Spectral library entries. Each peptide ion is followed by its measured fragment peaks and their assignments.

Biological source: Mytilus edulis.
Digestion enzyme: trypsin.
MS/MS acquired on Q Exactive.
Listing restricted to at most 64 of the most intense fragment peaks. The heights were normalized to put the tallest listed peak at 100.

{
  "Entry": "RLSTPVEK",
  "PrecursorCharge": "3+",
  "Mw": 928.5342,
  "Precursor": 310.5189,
  "mz_values": [70.07, 72.08, 74.06, 84.04, 84.08, 86.10, 101.06, 101.07, 102.06, 104.02, 112.09, 129.07, 129.10, 130.09, 147.11, 147.12, 155.12, 165.07, 169.13, 170.11, 173.13, 175.12, 197.13, 231.10, 233.62, 239.15, 240.13, 242.14, 246.63, 247.62, 252.96, 256.18, 258.14, 261.15, 261.64, 270.15, 276.16, 278.66, 282.15, 283.03, 288.20, 302.15, 345.22, 356.21, 357.22, 365.22, 377.20, 405.74, 414.75, 424.30, 428.26, 452.30, 454.28, 456.26, 473.28, 483.27, 525.35, 535.33, 553.35, 555.32, 573.32, 583.32, 654.39, 682.38],
  "intensity_values": [36, 24, 100, 82, 71, 26, 33, 23, 22, 5, 5, 4, 74, 45, 60, 4, 12, 13, 4, 4, 56, 21, 5, 4, 11, 25, 9, 4, 5, 27, 5, 12, 12, 20, 9, 29, 9, 24, 9, 4, 5, 11, 36, 4, 12, 47, 25, 9, 62, 10, 9, 5, 5, 21, 8, 17, 8, 5, 14, 8, 8, 12, 14, 21],
  "assignment": ["immonium P", "immonium V", "y1^2+", "immonium E-18", "immonium K-17", "immonium L/I", "", "", "immonium E", "", "immonium R-17", "", "y1-18", "y1-17", "y1", "", "", "", "", "b3-18^2+", "", "", "", "", "", "", "", "", "", "", "", "", "y2-18", "", "", "", "y2", "", "", "", "", "", "", "", "b3", "", "", "", "", "", "", "", "", "", "", "", "", "", "", "b5", "y5", "", "b6", ""]
}
ID confidence: 85%

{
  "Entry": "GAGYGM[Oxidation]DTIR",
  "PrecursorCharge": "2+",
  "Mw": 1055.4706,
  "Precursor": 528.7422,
  "mz_values": [74.06, 84.04, 84.08, 86.10, 91.05, 101.07, 102.05, 104.05, 110.07, 119.05, 120.08, 124.04, 129.07, 129.10, 130.09, 136.08, 141.07, 147.11, 158.09, 159.11, 169.13, 175.12, 186.09, 187.11, 193.10, 219.11, 221.09, 233.13, 244.16, 247.11, 262.14, 278.11, 278.15, 286.12, 288.20, 303.14, 304.13, 321.16, 322.67, 371.13, 373.17, 389.25, 404.20, 415.19, 424.18, 436.20, 447.19, 487.74, 504.28, 553.22, 577.24, 587.31, 617.31, 627.30, 644.33, 651.31, 690.32, 708.33, 724.31, 807.40, 813.33, 864.42, 871.40, 928.41],
  "intensity_values": [12, 5, 19, 13, 2, 32, 2, 2, 2, 2, 9, 3, 24, 26, 7, 100, 6, 9, 2, 5, 4, 18, 11, 2, 52, 2, 8, 2, 9, 6, 5, 2, 4, 5, 6, 5, 4, 12, 6, 2, 2, 19, 4, 7, 2, 5, 2, 2, 18, 2, 5, 9, 2, 2, 75, 9, 2, 65, 6, 11, 2, 26, 6, 9],
  "assignment": ["immonium T", "", "", "immonium L/I", "", "a2", "", "immonium M", "", "", "", "", "b2", "", "", "immonium Y", "", "", "a3", "", "", "y1", "b3", "", "int. GY-28", "", "int. GY", "", "", "", "", "int. GYG", "", "", "y2", "", "", "", "", "", "", "y3", "y7-64^2+", "", "", "y7^2+", "", "", "y4", "", "", "y5-64", "", "", "y6-64", "y5", "y6-18", "y6", "", "y7-64", "", "y8-64", "y7", "y8"]
}
ID confidence: 99%

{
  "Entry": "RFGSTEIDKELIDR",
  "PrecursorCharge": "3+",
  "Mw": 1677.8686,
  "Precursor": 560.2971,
  "mz_values": [120.08, 129.09, 129.10, 130.09, 136.08, 147.11, 158.09, 159.09, 170.06, 173.13, 175.12, 183.11, 197.13, 199.18, 200.14, 201.12, 209.09, 213.09, 215.14, 226.12, 240.13, 243.13, 244.13, 259.15, 273.12, 290.15, 310.18, 321.65, 326.16, 403.23, 437.65, 448.23, 486.26, 516.31, 521.28, 531.26, 549.28, 554.63, 573.28, 575.69, 582.29, 614.32, 627.34, 634.29, 636.30, 642.32, 645.36, 650.33, 678.32, 745.39, 750.37, 763.41, 773.45, 791.40, 834.45, 870.44, 875.46, 888.48, 889.46, 891.47, 906.43, 923.46, 990.50, 1001.56],
  "intensity_values": [13, 4, 68, 14, 19, 25, 4, 9, 4, 9, 44, 3, 5, 4, 9, 9, 8, 5, 10, 17, 4, 5, 14, 4, 4, 3, 11, 3, 3, 19, 3, 9, 4, 52, 4, 11, 22, 5, 10, 3, 9, 9, 15, 5, 3, 17, 65, 32, 100, 3, 3, 10, 28, 16, 5, 9, 5, 36, 12, 4, 42, 4, 12, 4],
  "assignment": ["immonium F", "", "", "", "", "", "y1-17", "", "", "", "y1", "", "", "", "", "", "", "", "int. EI-28", "", "", "int. EI", "int. DK", "", "y2-17", "y2", "", "", "", "y3", "", "b4", "int. EIDK", "y4", "a5", "b5-18", "b5", "", "b10-18^2+", "", "b10^2+", "", "y5-18", "", "", "", "y5", "a6", "b6", "", "", "a7", "y6", "b7", "", "", "", "y7", "", "", "b8", "", "", "y8"]
}
ID confidence: 99%

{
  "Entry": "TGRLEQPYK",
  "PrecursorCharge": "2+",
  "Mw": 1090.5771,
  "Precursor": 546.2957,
  "mz_values": [84.04, 84.08, 86.10, 101.07, 101.11, 102.06, 104.05, 110.07, 112.09, 115.09, 129.10, 130.05, 130.09, 136.08, 147.08, 147.10, 147.11, 159.08, 159.09, 175.12, 208.11, 233.13, 261.12, 279.16, 287.67, 298.15, 310.18, 315.18, 325.67, 329.19, 334.18, 334.67, 343.18, 360.19, 369.20, 391.71, 407.23, 411.24, 428.26, 517.27, 518.26, 524.28, 529.31, 530.31, 537.29, 537.78, 538.29, 539.29, 540.28, 556.32, 557.30, 574.33, 584.32, 641.34, 657.37, 668.34, 685.36, 782.41, 800.40, 900.46, 917.48, 945.48, 962.50, 963.49],
  "intensity_values": [10, 30, 11, 6, 1, 3, 3, 1, 2, 3, 31, 2, 25, 5, 1, 1, 29, 1, 2, 9, 1, 20, 7, 3, 11, 6, 10, 5, 3, 5, 7, 7, 23, 2, 2, 9, 20, 2, 3, 4, 5, 5, 7, 3, 3, 4, 4, 5, 2, 1, 37, 8, 1, 2, 18, 4, 100, 1, 1, 2, 22, 18, 2, 5],
  "assignment": ["immonium E-18", "immonium K-17", "immonium L/I", "immonium Q", "immonium K", "immonium E", "", "", "immonium R-17", "", "y1-18", "", "y1-17", "immonium Y", "", "", "y1", "b2", "", "", "", "int. PY-28", "int. PY", "b5^2+", "", "b3-17", "y2", "b3", "", "", "b6-18^2+", "b6-17^2+", "b6^2+", "", "", "b7^2+", "y3", "b4-17", "b4", "y4-18", "y4-17", "", "", "", "prec-18^2+", "prec-17^2+", "prec-17^2+ isotope", "b5-18", "b5-17", "", "b5", "", "", "", "a6", "b6-17", "b6", "b7", "", "", "a8", "b8", "", ""]
}
ID confidence: 99%

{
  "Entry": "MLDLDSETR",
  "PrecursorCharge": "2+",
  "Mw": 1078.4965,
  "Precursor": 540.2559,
  "mz_values": [84.04, 84.08, 86.10, 87.06, 88.04, 101.07, 102.05, 104.05, 110.07, 112.09, 113.07, 115.09, 116.07, 120.08, 129.10, 130.06, 130.09, 136.08, 141.10, 143.12, 147.11, 158.09, 159.09, 169.13, 170.12, 172.11, 175.12, 183.11, 183.15, 185.13, 185.16, 186.12, 187.11, 193.10, 201.12, 215.14, 217.08, 217.14, 223.11, 229.12, 230.15, 234.14, 240.13, 245.13, 272.17, 276.17, 301.06, 302.06, 335.19, 346.73, 353.16, 359.19, 360.16, 371.20, 482.26, 492.24, 583.35, 607.26, 720.35, 729.39, 789.50, 835.38, 948.46, 949.45],
  "intensity_values": [16, 40, 100, 9, 9, 7, 11, 45, 23, 2, 2, 3, 3, 26, 54, 2, 11, 43, 2, 6, 18, 3, 4, 3, 2, 26, 15, 3, 3, 2, 7, 3, 3, 3, 12, 2, 2, 70, 3, 4, 3, 3, 3, 12, 2, 17, 3, 2, 3, 3, 7, 2, 14, 3, 7, 21, 2, 17, 27, 2, 3, 67, 15, 7],
  "assignment": ["immonium E-18", "", "immonium L/I", "", "immonium D", "", "immonium E", "immonium M", "", "immonium R-17", "", "", "", "", "", "", "", "", "", "", "", "y1-17", "", "", "", "", "y1", "", "", "", "", "", "", "", "int. LD-28", "", "int. SE", "a2", "", "int. LD", "", "", "", "b2", "", "y2", "", "", "", "", "", "", "b3", "", "", "y4", "", "y5", "y6", "", "", "y7", "y8", ""]
}
ID confidence: 99%

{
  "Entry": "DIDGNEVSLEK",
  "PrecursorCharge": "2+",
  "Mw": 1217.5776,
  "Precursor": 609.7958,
  "mz_values": [86.10, 87.06, 88.04, 91.06, 101.07, 102.05, 110.07, 120.08, 129.10, 130.06, 130.09, 133.06, 136.08, 141.10, 147.11, 156.10, 158.09, 159.08, 159.09, 167.05, 170.06, 173.13, 175.12, 183.11, 185.05, 187.11, 197.13, 201.12, 218.06, 229.12, 239.09, 240.13, 244.09, 246.15, 258.14, 276.06, 276.15, 285.01, 287.10, 299.06, 355.07, 373.08, 389.24, 415.04, 416.14, 418.99, 476.27, 498.34, 575.34, 598.24, 699.41, 704.38, 773.39, 776.39, 793.35, 814.44, 818.43, 844.42, 875.45, 876.44, 943.47, 972.47, 990.47, 1106.51],
  "intensity_values": [44, 2, 9, 2, 7, 5, 12, 18, 21, 4, 6, 8, 16, 7, 10, 6, 2, 2, 7, 5, 5, 6, 12, 9, 2, 2, 4, 100, 2, 13, 14, 4, 2, 6, 4, 2, 7, 10, 2, 11, 42, 2, 5, 4, 5, 7, 15, 4, 8, 2, 4, 4, 5, 2, 6, 2, 2, 4, 12, 4, 6, 2, 30, 2],
  "assignment": ["immonium L/I", "immonium N", "a1", "", "", "immonium E", "", "", "y1-18", "", "y1-17", "", "", "", "y1", "", "", "", "", "", "", "", "", "", "", "int. VS", "", "a2", "", "b2", "", "", "int. NE", "", "y2-18", "", "y2", "", "int. DGN", "", "", "", "y3", "", "int. DGNE", "", "y4", "", "y5", "", "", "y6", "", "", "", "", "y7", "", "y8", "", "", "y9-18", "y9", ""]
}
ID confidence: 99%